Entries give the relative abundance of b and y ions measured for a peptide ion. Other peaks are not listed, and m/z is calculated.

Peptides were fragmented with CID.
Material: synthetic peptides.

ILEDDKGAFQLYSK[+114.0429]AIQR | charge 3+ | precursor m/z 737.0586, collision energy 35
227.175[68] "b(2)";244.153[23] "y(4)²⁺";303.178[91] "y(2)";356.218[114] "b(3)";357.687[80] "b(6)²⁺";365.222[45] "y(5)²⁺";386.198[45] "b(7)²⁺";408.738[148] "y(6)²⁺"
416.262[227] "y(3)";421.716[57] "b(8)²⁺";471.245[91] "b(4)";487.299[1000] "y(4)";490.270[296] "y(7)²⁺";495.251[45] "b(9)²⁺";546.812[205] "y(8)²⁺";559.280[250] "b(10)²⁺"
586.272[171] "b(5)";610.841[91] "y(9)²⁺";615.822[375] "b(11)²⁺";684.375[159] "y(10)²⁺";697.354[216] "b(12)²⁺";714.367[579] "b(6)";719.894[614] "y(11)²⁺";729.437[330] "y(5)"
740.870[34] "b(13)²⁺";748.404[57] "y(12)²⁺";771.388[125] "b(7)";812.452[227] "y(13)²⁺";816.469[591] "y(6)";842.425[205] "b(8)";861.938[273] "b(14)²⁺";869.965[102] "y(14)²⁺"
897.457[182] "b(15)²⁺";927.479[409] "y(15)²⁺";953.999[284] "b(16)²⁺";979.532[352] "y(7)";989.494[125] "b(9)";992.000[398] "y(16)²⁺";1018.028[364] "b(17)²⁺";1048.542[182] "y(17)²⁺"
1092.616[91] "y(8)";1117.552[171] "b(10)";1220.675[45] "y(9)";1230.636[216] "b(11)";1393.700[80] "b(12)"

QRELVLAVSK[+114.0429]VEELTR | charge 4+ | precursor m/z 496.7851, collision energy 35
175.119[30] "y(1)";259.650[20] "y(4)²⁺";264.150[20] "b(4)²⁺";276.167[90] "y(2)";285.167[20] "b(2)";313.685[120] "b(5)²⁺";324.172[30] "y(5)²⁺";330.186[10] "y(7)³⁺"
370.227[340] "b(6)²⁺";373.706[70] "y(6)²⁺";389.251[100] "y(3)";392.219[130] "y(9)³⁺";405.745[280] "b(7)²⁺";414.210[30] "b(3)";415.898[150] "y(10)³⁺";446.602[50] "b(11)³⁺"
453.593[750] "y(11)³⁺";455.279[190] "b(8)²⁺";486.616[10] "y(12)³⁺";518.293[150] "y(4)";527.294[170] "b(4)";532.630[160] "b(13)³⁺";538.291[730] "y(8)²⁺";567.324[10] "y(14)³⁺"
570.325[30] "b(14)³⁺";587.825[1000] "y(9)²⁺";604.007[20] "b(15)³⁺";619.864[60] "b(10)²⁺";623.344[710] "y(10)²⁺";626.362[400] "b(5)";647.336[100] "y(5)";669.399[110] "b(11)²⁺"
679.886[450] "y(11)²⁺";729.420[30] "y(12)²⁺";733.920[50] "b(12)²⁺";739.446[80] "b(6)";746.404[30] "y(6)";798.441[60] "b(13)²⁺";810.483[70] "b(7)";909.552[10] "b(8)"

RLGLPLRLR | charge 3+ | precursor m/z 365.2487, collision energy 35
175.119[340] "y(1)";222.656[10] "y(3)²⁺";269.179[40] "b(5)²⁺";270.192[30] "b(2)";279.198[20] "y(4)²⁺";288.203[240] "y(2)";327.214[630] "b(3)";384.266[60] "y(6)²⁺"
403.772[610] "b(7)²⁺";412.777[650] "y(7)²⁺";440.298[1000] "b(4)";444.304[50] "y(3)";460.314[220] "b(8)²⁺";469.319[890] "y(8)²⁺";557.388[30] "y(4)";650.435[70] "b(6)"
654.441[70] "y(5)";824.547[10] "y(7)"

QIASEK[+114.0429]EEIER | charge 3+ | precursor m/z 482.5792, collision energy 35
175.119[330] "y(1)";209.126[40] "y(3)²⁺";242.150[70] "b(2)";273.648[50] "y(4)²⁺";304.162[370] "y(2)";313.187[30] "b(3)";338.169[70] "y(5)²⁺";386.203[60] "b(6)²⁺"
400.219[50] "b(4)";417.246[1000] "y(3)";450.725[130] "b(7)²⁺";459.238[820] "y(6)²⁺";515.246[80] "b(8)²⁺";523.759[200] "y(7)²⁺";529.262[120] "b(5)";546.288[790] "y(4)"
567.275[520] "y(8)²⁺";571.788[90] "b(9)²⁺";602.794[750] "y(9)²⁺";636.309[100] "b(10)²⁺";659.336[350] "y(10)²⁺";675.331[480] "y(5)";917.469[10] "y(6)";1046.511[30] "y(7)"

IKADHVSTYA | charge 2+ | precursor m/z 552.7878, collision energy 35
242.186[40] "b(2)";253.118[130] "y(2)";354.166[20] "y(3)";426.732[30] "b(8)²⁺";428.250[40] "b(4)";432.198[10] "y(8)²⁺";441.198[50] "y(4)";496.246[100] "y(9)²⁺"
508.264[1000] "b(9)²⁺";540.266[50] "y(5)";565.309[50] "b(5)";664.378[220] "b(6)";677.325[40] "y(6)";751.410[80] "b(7)";792.352[20] "y(7)";852.457[150] "b(8)"
863.389[220] "y(8)";991.484[10] "y(9)"

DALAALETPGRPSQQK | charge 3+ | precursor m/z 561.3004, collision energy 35
187.071[70] "b(2)";300.155[240] "b(3)";371.193[200] "b(4)";372.212[40] "y(6)²⁺";442.230[190] "b(5)";449.249[190] "y(8)²⁺";499.773[440] "y(9)²⁺";548.293[40] "b(11)²⁺"
555.314[80] "b(6)";587.315[30] "y(5)";620.836[410] "y(11)²⁺";656.354[1000] "y(12)²⁺";684.356[70] "b(7)";691.873[740] "y(13)²⁺";748.415[340] "y(14)²⁺";768.394[10] "b(15)²⁺"
785.404[70] "b(8)";897.490[10] "y(8)"

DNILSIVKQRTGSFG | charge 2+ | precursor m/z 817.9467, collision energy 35
230.077[40] "b(2)";343.161[230] "b(3)";367.161[30] "y(4)";440.735[20] "y(8)²⁺";456.245[80] "b(4)";468.209[30] "y(5)";490.270[40] "y(9)²⁺";543.277[80] "b(5)"
546.812[20] "y(10)²⁺";584.346[70] "b(10)²⁺";590.328[180] "y(11)²⁺";624.310[440] "y(6)";634.870[70] "b(11)²⁺";646.870[320] "y(12)²⁺";656.361[50] "b(6)";663.380[20] "b(12)²⁺"
703.412[100] "y(13)²⁺";706.896[40] "b(13)²⁺";752.369[720] "y(7)";755.430[90] "b(7)";760.433[380] "y(14)²⁺";780.431[110] "b(14)²⁺";880.464[900] "y(8)";883.525[10] "b(8)"
979.532[1000] "y(9)";1011.583[120] "b(9)";1092.616[350] "y(10)";1167.684[120] "b(10)";1179.648[690] "y(11)";1292.732[210] "y(12)"

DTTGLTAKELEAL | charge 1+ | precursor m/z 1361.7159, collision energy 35
488.235[20] "b(5)";589.283[70] "b(6)";660.320[190] "b(7)";702.403[190] "y(6)";773.440[110] "y(7)";788.415[80] "b(8)";874.488[120] "y(8)";917.457[550] "b(9)"
987.572[30] "y(9)";1030.542[640] "b(10)";1044.594[140] "y(10)";1145.641[70] "y(11)";1159.584[1000] "b(11)";1230.621[960] "b(12)";1246.689[420] "y(12)"